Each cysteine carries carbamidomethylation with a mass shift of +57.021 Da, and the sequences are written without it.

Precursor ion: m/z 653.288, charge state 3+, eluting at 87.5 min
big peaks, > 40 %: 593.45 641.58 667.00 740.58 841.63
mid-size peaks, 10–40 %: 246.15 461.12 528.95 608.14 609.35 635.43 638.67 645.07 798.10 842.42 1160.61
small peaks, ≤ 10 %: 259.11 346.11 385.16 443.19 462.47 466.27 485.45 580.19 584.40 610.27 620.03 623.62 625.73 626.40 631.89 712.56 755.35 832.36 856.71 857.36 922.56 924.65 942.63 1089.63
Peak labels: y2 at 246.15; y7 at 755.35; y9++ at 485.45; y10++ at 528.95; y11++ at 593.45; y13++ at 740.58; y14++ at 798.10; y15++ at 841.63; b15++ at 856.71; y11-H2O++ at 584.40; y15-H2O++ at 832.36; b2-H2O at 259.11; b3-H2O at 346.11; b4-H2O at 461.12; b5-H2O at 608.14; y12++ or b11++ at 667.00
Top hit: EM[+15.9949]SDFFESTIEHGADVK
Probability correct: 0.99
Competing matches: none
Explained intensity: 65%
Bond coverage: 8 of 16
Neutral mass: 1956.842 Da

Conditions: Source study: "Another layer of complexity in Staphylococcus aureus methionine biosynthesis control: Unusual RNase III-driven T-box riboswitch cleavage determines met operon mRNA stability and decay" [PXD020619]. The sample is from Staphylococcus aureus subsp. aureus str. Newman. The sample: strain: Newman; material: cells; medium: chemically defined medium without methionine; treatment: methionine addition after methionine deprivation; dose: 10 mM methionine; time: 60 min after methionine addition; method: Orbitrap Elite, label-free. Enzyme: trypsin. Which fragmentation method? CID. Fragment masses are of low resolution, good to about 0.5 m/z.